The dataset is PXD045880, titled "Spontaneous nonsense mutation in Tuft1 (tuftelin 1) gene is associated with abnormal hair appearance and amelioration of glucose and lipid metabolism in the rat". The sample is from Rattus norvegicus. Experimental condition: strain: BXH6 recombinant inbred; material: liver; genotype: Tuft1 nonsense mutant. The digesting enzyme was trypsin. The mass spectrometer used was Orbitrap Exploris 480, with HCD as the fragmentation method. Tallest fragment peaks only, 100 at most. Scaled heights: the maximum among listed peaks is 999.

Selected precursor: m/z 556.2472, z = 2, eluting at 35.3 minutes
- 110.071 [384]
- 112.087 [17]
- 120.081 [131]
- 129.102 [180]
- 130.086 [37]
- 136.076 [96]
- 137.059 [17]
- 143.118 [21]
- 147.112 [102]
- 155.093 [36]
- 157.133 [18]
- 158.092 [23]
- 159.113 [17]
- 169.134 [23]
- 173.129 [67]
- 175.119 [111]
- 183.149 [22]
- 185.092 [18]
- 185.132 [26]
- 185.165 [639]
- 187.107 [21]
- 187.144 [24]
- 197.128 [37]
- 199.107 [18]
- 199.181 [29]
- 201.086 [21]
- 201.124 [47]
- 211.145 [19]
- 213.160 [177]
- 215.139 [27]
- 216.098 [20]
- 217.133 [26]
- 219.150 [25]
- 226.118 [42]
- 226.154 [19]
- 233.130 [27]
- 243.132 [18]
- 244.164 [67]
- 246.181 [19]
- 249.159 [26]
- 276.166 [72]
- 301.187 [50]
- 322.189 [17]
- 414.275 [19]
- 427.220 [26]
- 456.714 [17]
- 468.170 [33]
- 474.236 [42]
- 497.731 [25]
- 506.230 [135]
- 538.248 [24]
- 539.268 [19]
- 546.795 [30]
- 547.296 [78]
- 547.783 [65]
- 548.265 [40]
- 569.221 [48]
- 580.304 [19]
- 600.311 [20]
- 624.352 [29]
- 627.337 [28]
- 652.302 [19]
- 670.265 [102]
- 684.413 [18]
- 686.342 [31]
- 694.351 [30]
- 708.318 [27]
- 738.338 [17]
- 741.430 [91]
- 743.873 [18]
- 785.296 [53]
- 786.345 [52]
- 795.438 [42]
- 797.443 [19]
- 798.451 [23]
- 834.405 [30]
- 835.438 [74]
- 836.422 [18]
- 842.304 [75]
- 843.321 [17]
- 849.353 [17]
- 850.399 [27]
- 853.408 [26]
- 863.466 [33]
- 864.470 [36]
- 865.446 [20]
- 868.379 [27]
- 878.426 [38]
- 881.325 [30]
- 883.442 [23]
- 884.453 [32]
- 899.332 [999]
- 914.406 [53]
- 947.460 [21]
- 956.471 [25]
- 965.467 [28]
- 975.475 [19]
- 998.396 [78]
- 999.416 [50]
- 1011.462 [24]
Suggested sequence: LVGGDTTC(+45.99)SGR
Estimated confidence: very strong
Runners-up: none found
PTMs: methylthio (MMTS) blocking on C8; Elemental formula: C42H74N14O17S2; Precursor mass error: +0.1 ppm; Observed mass: 1110.480 Da; Order taken from the database: C8-G10
Peak annotations: 175.119 = y1 | 468.170 = y4 | 569.221 = y5 | 670.265 = y6 | 785.296 = y7 | 842.304 = y8 | 899.332 = y9 | 998.396 = y10 | 213.160 = b2 | 158.092 = y1-NH3 | 881.325 = y9-H2O | 185.165 = a2 | 112.087 = imm(R-NH3)